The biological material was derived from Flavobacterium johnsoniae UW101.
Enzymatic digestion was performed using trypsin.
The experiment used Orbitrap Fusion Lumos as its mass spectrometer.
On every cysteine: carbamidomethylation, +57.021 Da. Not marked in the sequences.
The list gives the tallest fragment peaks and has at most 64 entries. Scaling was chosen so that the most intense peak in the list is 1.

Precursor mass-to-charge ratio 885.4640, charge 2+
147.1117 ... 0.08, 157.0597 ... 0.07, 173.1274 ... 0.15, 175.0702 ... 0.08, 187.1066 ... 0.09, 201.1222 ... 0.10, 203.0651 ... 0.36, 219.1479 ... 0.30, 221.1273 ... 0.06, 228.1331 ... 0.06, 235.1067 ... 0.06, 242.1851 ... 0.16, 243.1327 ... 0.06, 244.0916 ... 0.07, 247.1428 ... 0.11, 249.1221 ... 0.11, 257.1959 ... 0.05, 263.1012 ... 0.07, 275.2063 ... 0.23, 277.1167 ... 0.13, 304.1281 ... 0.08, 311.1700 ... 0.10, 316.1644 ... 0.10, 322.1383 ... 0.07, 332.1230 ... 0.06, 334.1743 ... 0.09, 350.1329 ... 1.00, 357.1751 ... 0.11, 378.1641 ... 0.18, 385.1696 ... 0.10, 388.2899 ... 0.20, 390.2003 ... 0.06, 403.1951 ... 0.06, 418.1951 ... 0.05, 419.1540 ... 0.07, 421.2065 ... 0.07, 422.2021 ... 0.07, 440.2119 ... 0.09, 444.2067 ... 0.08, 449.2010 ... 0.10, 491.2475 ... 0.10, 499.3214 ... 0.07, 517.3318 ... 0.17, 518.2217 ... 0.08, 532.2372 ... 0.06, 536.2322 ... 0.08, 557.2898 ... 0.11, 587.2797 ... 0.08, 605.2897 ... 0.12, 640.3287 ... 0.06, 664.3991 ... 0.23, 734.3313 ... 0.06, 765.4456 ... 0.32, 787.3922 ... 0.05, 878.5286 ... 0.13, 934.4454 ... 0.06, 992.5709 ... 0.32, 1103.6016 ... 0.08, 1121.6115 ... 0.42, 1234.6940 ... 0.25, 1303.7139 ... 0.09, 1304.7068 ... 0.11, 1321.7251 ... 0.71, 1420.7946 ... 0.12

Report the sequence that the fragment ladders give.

For precursor m/z 885.4640 and charge 2+: neutral mass 1768.913 Da.

y ladder, starting at 19.018 for water plus a proton, read from the C-terminus:
y1 147.1117: +128.0939 = K
y2 275.2063: +128.0946 = K
y3 388.2899: +113.0836 = L/I
y4 517.3318: +129.0419 = E
y5 664.3991: +147.0673 = F
y6 765.4456: +101.0465 = T
y7 878.5286: +113.0830 = L/I
y8 992.5709: +114.0423 = N
y9 1121.6115: +129.0406 = E
y10 1234.6940: +113.0825 = L/I
y11 1321.7251: +87.0311 = S
y12 1420.7946: +99.0695 = V
Spacing between the final y ion and MH+: 349.13 = a gap, perhaps W + Y

From a start of one proton (1.007), the b ions read from the N-terminal end:
b2 203.0651: +202.0578 = a gap, perhaps A + M, or D + S
b3 350.1329: +147.0678 = F
b4 449.2010: +99.0681 = V
b5 536.2322: +87.0312 = S

Combined: {202.0578}FVSLENLTFELKK. These steps give only the mass of each gap. Leu and Ile weigh the same, so both are written L.

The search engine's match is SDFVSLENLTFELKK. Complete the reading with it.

Gap 202.0578 -> SD (202.059)
Total: 1768.925 Da calculated, 1768.913 Da from the precursor.

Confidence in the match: 99%
Peaks accounted for:
147.1117	y1
173.1274	SL-CO internal
175.0702	a2
187.1066	VS internal
201.1222	SL internal
203.0651	b2
219.1479	FV-CO internal
221.1273	TF-CO internal
228.1331	NL internal
235.1067	DF-CO internal
242.1851	LK internal
243.1327	LE internal
244.0916	EN internal
247.1428	FV internal
249.1221	TF internal
257.1959	y2-H2O
263.1012	DF internal
275.2063	y2
277.1167	FE internal
316.1644	FVS-H2O internal
322.1383	a3
332.1230	b3-H2O
334.1743	FVS internal
350.1329	b3
357.1751	LEN internal
378.1641	TFE internal
388.2899	y3
390.2003	FEL internal
421.2065	a4
444.2067	SLEN internal
449.2010	b4
491.2475	LTFE internal
499.3214	y4-H2O
517.3318	y4
518.2217	b5-H2O
536.2322	b5
664.3991	y5
765.4456	y6
878.5286	y7
992.5709	y8
1103.6016	y9-H2O
1121.6115	y9
1234.6940	y10
1303.7139	y11-H2O
1304.7068	y11-NH3
1321.7251	y11
1420.7946	y12